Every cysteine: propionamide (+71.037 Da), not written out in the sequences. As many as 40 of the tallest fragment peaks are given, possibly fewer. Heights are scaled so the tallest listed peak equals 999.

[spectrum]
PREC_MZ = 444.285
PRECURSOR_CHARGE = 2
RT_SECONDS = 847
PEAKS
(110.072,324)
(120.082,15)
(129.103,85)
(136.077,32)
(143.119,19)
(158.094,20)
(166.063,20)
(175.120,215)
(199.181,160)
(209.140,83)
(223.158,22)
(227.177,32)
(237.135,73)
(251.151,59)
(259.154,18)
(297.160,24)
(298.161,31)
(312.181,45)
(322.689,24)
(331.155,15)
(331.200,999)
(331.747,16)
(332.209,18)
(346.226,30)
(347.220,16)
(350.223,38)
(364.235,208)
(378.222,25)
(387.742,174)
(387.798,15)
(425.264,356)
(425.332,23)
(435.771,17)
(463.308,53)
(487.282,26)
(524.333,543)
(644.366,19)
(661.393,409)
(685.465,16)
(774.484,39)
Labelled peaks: 175.12 y(1); 312.18 y(2); 425.26 y(3); 524.33 y(4); 661.39 y(5); 331.20 y(5)(2+); 774.48 y(6); 387.74 y(6)(2+); 227.18 b(2); 364.24 b(3); 463.31 b(4); 158.09 y(1)-NH3; 644.37 y(5)-NH3; 322.69 y(5)-NH3(2+); 346.23 b(3)-H2O; 199.18 a(2); 435.77 precursor-NH3(2+); 209.14 internal HV-CO; 223.16 internal LH-CO; 237.14 internal HV; 251.15 internal LH; 350.22 internal LHV; 487.28 internal HVLH; 110.07 imm(H)
Plausible peptides:
1. LLHVLHR - 0.98
Mods: none
Explained intensity: 91%
Bonds covered: 6 of 6
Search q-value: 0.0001

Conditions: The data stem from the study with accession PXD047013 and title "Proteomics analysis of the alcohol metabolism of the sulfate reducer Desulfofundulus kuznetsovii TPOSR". In terms of species, the sample is from Desulfofundulus sp. TPOSR. Experimental condition: strain: TPOSR (DSM 110707); genome: GCF_011393055.1; material: cells; treatment: lactate (20 mM) as electron donor; time: mid-exponential phase. Peptides were produced with trypsin as the protease. The fragmentation method was HCD, and the measurements were made on Orbitrap Exploris 480.